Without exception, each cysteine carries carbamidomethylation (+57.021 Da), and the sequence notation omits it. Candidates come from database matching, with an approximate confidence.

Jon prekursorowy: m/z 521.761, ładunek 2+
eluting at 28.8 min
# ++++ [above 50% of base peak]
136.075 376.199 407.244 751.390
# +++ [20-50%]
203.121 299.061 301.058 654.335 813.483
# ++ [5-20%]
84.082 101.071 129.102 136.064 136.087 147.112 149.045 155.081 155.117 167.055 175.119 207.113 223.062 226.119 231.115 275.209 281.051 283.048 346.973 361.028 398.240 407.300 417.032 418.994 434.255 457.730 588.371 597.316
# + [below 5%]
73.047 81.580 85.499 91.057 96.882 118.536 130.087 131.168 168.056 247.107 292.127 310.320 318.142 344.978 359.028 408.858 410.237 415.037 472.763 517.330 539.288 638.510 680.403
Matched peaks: 175.119 (y1) | 434.255 (y3) | 597.316 (y4) | 654.335 (y5) | 751.390 (y6) | 376.199 (y6++) | 457.730 (y7++) | 292.127 (b3) | 101.071 (a2) | 155.081 (internal PG) | 318.142 (internal YPG) | 84.082 (imm K-NH3) | 136.075 (imm Y)
Rank 1: GAYPGYMKR
Confidence: 99%
Also possible: none
Modified residues: none | Calculated monoisotopic mass: 1041.5066 Da | Matched intensity: 42% | Backbone bonds with an ion: 6 of 8 | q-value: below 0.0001 | From protein: Aryl-phospho-beta-d-glucosidase (BATR1942_17655, A0ABN3ZHN1) | Location: 267-275 | Precursor neutral mass: 1041.507 Da | Order not fixed by the main ion series: G1-A2, M7-K8

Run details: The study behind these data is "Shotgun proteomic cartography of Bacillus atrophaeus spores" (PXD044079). The biological source of the sample is Bacillus atrophaeus ATCC 9372. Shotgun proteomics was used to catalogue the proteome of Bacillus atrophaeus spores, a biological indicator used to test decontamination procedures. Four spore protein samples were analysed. Recorded for this sample: strain: ATCC 9372; material: spores; extract: SDS-PAGE single band, trypsin digest. Digestion was done with trypsin. MS used: Q Exactive HF.